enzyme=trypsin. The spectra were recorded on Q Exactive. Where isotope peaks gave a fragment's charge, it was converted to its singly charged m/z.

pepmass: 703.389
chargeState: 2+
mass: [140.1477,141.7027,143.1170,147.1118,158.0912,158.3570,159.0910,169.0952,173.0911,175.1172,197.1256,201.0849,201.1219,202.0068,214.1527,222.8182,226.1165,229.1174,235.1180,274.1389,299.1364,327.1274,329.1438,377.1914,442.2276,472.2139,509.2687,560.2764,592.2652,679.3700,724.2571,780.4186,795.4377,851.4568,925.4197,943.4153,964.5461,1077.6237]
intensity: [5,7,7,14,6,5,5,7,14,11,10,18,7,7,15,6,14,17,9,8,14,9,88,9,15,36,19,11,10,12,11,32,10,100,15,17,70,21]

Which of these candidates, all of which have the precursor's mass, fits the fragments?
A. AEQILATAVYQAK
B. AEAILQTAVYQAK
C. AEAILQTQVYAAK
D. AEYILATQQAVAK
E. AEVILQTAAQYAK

AEQILATAVYQAK (A).

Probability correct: 99%
Peak labels:
147.1118	y1
173.0911	a2
201.0849	b2
201.1219	y2-NH3
329.1438	b3
442.2276	b4
509.2687	y4
679.3700	y6
780.4186	y7
851.4568	y8
964.5461	y9
1077.6237	y10